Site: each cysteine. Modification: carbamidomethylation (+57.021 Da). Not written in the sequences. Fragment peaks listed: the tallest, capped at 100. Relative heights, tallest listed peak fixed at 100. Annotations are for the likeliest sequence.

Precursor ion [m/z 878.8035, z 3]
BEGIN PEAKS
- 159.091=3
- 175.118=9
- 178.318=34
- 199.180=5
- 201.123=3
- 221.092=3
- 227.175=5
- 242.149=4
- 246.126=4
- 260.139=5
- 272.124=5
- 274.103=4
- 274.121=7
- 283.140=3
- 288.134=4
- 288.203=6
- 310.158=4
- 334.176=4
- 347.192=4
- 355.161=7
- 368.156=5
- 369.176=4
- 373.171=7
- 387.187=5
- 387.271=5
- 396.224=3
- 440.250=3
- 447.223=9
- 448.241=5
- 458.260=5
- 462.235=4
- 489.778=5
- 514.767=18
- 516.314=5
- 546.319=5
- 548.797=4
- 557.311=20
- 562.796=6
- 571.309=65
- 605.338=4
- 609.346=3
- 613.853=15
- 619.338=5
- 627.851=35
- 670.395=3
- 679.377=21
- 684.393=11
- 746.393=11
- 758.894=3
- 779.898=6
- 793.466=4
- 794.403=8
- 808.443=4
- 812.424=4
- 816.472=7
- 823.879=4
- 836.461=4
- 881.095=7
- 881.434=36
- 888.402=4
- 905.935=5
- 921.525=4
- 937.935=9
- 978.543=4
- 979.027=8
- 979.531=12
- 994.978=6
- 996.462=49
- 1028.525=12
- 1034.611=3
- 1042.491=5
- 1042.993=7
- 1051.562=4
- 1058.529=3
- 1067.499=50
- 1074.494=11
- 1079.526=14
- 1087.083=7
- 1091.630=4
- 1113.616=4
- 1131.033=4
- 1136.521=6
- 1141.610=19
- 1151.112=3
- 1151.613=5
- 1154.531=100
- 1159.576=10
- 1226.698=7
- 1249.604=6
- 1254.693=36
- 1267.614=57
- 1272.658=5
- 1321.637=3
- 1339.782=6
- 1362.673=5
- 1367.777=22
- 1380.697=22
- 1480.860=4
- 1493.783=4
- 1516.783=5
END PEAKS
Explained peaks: 175.12: y1 +R; 288.20: y2 +I; 387.27: y3 +V; 516.31: y4 +E; 679.38: y5 +Y; 794.40: y6 +D; 881.43: y7 +S; 996.46: y8 +D; 1067.50: y9 +A; 1154.53: y10 +S; 1267.61: y11 +L; 1380.70: y12 +I; 1493.78: y13 +L; 1051.56: y19²⁺; 1087.08: y20²⁺ +A; 1151.11: y21²⁺ +Q; 221.09: b2 +YG; 334.18: b3 +L; 462.24: b4 +Q; 746.39: b7 +AGR; 1028.53: b10 +PAN; 514.77: b10²⁺; 1141.61: b11 +L; 571.31: b11²⁺; 1254.69: b12 +L; 627.85: b12²⁺; 1367.78: b13 +I; 684.39: b13²⁺; 1480.86: b14 +L; 1136.52: y10-H2O; 1249.60: y11-H2O; 562.80: b11-NH3²⁺; 619.34: b12-NH3²⁺; 1113.62: a11; 1226.70: a12; 1339.78: a13; 199.18: int. LL-CO; 201.12: int. LS; 227.18: int. LL; 242.15: int. LQ; 274.10: int. SAD; 283.14: int. PAN; 387.19: int. LSAD; 396.22: int. PANL; 1151.61: y21²⁺ 13C
Peptide: YGLQAGRPANLLILSADSDYEVIR
Assignment confidence: confident, 99%
Modifications: none
Calculated monoisotopic mass: 2633.3813 Da
Backbone bonds with an ion: 19 of 23
Neutral mass: 2633.389 Da
Stretches of unproven order: Y1-G2, G6-R7, P8-N10

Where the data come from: Conditions of this sample: organism: Homo sapiens; method: Orbitrap Fusion Lumos, trypsin digest, EThcD. Digested with trypsin. Frag. method: HCD.